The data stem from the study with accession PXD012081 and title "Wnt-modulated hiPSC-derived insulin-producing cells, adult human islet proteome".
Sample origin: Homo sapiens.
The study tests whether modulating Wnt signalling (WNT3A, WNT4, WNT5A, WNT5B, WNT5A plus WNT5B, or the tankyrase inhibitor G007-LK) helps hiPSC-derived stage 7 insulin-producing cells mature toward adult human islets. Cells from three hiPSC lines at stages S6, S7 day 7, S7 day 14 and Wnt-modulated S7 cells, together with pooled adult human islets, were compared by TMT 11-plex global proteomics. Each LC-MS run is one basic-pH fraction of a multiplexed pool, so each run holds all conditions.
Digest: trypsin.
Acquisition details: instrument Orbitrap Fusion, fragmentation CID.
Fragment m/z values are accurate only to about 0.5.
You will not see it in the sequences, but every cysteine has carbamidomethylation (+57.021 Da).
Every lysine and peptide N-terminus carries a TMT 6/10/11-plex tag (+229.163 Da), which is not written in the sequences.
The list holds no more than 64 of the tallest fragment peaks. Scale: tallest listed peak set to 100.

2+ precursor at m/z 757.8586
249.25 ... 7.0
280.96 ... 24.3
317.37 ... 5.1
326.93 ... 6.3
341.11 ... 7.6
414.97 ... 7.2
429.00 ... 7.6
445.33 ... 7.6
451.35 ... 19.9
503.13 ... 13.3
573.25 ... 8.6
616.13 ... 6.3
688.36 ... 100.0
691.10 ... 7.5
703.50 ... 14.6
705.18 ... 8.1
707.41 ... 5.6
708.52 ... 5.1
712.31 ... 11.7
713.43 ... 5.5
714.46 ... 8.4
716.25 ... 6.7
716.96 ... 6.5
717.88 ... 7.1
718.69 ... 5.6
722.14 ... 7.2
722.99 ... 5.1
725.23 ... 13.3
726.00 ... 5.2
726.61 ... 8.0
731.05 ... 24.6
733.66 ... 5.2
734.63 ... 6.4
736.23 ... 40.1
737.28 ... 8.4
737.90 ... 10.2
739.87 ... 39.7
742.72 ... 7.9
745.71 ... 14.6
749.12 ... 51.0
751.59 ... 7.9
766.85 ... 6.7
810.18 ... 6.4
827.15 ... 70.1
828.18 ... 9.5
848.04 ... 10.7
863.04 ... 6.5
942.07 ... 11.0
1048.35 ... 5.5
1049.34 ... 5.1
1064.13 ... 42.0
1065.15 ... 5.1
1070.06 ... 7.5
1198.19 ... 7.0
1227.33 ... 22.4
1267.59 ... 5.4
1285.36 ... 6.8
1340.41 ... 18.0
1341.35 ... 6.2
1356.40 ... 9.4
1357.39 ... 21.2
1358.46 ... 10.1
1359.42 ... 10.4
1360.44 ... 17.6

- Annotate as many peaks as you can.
  m/z 451.35: y3+ +YLR
m/z 827.15: y6+ +CSE
m/z 942.07: y7+ +D
m/z 1198.19: y9+ +QQ
m/z 573.25: b3+ +SQQ
m/z 688.36: b4+ +D
m/z 848.04: b5+ +C
m/z 1064.13: b7+ +SE
m/z 1227.33: b8+ +Y
m/z 1340.41: b9+ +L
m/z 810.18: y6-NH3+
m/z 749.12: p-H2O++
m/z 828.18: y6+ iso1
m/z 1065.15: b7+ iso1
m/z 1341.35: b9+ iso1

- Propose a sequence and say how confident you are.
  SQQDCSEYLR
Match probability: 0.99